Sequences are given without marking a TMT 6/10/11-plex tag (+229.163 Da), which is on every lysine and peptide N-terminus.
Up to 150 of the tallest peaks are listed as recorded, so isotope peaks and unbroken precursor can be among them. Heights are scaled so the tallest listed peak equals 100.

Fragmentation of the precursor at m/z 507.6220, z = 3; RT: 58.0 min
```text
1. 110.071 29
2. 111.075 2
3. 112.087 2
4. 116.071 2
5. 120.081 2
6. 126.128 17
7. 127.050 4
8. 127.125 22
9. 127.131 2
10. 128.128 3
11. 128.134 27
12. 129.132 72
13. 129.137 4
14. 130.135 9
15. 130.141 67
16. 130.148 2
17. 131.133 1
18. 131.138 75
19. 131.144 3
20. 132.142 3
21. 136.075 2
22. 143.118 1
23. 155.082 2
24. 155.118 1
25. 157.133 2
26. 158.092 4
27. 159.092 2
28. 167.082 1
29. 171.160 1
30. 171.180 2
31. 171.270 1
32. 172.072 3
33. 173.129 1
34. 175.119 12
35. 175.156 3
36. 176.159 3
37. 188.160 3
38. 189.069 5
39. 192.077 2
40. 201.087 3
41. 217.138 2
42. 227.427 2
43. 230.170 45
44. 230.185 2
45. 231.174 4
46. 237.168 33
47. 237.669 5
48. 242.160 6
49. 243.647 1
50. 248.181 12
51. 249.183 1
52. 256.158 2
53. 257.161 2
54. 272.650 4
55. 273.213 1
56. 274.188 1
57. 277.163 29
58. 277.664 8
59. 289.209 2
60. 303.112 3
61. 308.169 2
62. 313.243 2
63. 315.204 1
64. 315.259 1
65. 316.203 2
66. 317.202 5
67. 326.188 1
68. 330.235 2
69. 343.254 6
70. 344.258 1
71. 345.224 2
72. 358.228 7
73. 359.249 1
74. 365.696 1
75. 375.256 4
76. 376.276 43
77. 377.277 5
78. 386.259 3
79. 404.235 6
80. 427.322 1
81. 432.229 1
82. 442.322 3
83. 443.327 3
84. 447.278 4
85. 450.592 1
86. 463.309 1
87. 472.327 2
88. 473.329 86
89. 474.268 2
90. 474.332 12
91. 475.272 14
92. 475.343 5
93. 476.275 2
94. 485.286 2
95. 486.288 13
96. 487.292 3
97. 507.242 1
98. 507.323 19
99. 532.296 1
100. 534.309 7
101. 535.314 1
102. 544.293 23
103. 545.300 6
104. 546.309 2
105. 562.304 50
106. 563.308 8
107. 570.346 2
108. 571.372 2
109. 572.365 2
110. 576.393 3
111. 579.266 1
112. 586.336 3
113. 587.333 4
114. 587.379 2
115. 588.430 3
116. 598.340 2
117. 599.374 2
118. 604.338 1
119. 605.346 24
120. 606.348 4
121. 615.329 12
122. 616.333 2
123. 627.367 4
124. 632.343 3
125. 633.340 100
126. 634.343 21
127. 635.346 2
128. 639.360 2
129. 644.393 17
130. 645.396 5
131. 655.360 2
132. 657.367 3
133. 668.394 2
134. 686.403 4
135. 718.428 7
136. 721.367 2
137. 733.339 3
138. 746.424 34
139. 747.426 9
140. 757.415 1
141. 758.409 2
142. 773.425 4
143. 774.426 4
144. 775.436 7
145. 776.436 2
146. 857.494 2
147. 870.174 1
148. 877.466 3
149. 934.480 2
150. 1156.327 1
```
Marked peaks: 376.276: y1 | 473.329: y2 | 237.168: y2^2+ | 644.393: y4 | 775.436: y5 | 317.202: b1 | 404.235: b2 | 475.272: b3 | 562.304: b4 | 633.340: b5 | 746.424: b6 | 877.466: b7 | 934.480: b8 | 359.249: y1-NH3 | 570.346: y3-NH3 | 627.367: y4-NH3 | 758.409: y5-NH3 | 544.293: b4-H2O | 615.329: b5-H2O | 289.209: a1 | 447.278: a3 | 534.309: a4 | 605.346: a5 | 718.428: a6 | 172.072: internal GN | 189.069: internal MG | 303.112: internal MGN | 230.170: tag ion | 126.128: reporter ion | 127.125: reporter ion | 127.131: reporter ion | 128.128: reporter ion | 128.134: reporter ion | 129.132: reporter ion | 129.137: reporter ion | 130.135: reporter ion | 130.141: reporter ion | 130.148: reporter ion | 131.133: reporter ion | 131.138: reporter ion | 131.144: reporter ion | 132.142: reporter ion isotope | 231.174: tag ion isotope | 237.669: y2^2+ isotope | 377.277: y1 isotope | 474.332: y2 isotope | 476.275: b3 isotope | 535.314: a4 isotope | 545.300: b4-H2O isotope | 563.308: b4 isotope | 606.348: a5 isotope | 616.333: b5-H2O isotope | 634.343: b5 isotope | 635.346: b5 2nd isotope | 645.396: y4 isotope | 747.426: b6 isotope | 776.436: y5 isotope
Match: SSASAIMGNPK, probability 99%
Mods: only the fixed ones | Formula: C59[13C]8H115N15[15N]2O20S | Monoisotopic mass: 1519.8434 Da | Bonds covered: 10 of 10 | Precursor neutral mass: 1519.844 Da | Stretches of unproven order: none

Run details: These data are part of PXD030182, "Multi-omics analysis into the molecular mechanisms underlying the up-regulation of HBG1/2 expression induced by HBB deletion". Sample organism: Homo sapiens. Recorded for this sample: strain: HUDEP2; material: cells; mixed conditions: wild type and HBB knockout. Proteins were cut into peptides with trypsin. Instrument used: LTQ Orbitrap. Fragmentation used: HCD.